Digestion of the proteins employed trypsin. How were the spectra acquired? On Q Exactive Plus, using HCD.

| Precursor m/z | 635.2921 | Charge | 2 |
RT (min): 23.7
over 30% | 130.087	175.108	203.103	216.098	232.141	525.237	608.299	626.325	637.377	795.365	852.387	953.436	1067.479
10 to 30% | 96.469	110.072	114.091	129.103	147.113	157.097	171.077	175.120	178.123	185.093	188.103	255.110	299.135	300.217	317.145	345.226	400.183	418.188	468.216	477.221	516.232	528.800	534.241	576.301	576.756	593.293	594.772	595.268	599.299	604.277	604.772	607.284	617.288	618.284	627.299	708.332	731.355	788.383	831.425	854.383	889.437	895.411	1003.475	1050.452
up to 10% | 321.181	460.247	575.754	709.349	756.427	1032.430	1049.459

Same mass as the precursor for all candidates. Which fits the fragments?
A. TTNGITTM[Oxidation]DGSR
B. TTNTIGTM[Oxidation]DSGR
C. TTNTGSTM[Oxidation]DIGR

Choice C, TTNTGSTM[Oxidation]DIGR. Matching b and y ions: 7 for A, 10 for B and 15 for C.

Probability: 99%
Assignments:
mz,ion
175.108,a2
175.120,y1
185.093,b2-H2O
188.103,internal-TN-CO
203.103,b2
216.098,internal-TN
232.141,y2
299.135,b3-H2O
317.145,b3
345.226,y3
400.183,b4-H2O
418.188,b4
460.247,y4
468.216,y9-H2O^2
477.221,y9^2
525.237,y10-H2O^2
534.241,y10^2
575.754,y11-H2O^2
607.284,y5
708.332,y6
795.365,y7
852.387,y8
889.437,y9-CH4SO
953.436,y9
1003.475,y10-CH4SO
1049.459,y10-H2O
1050.452,y10-NH3
1067.479,y10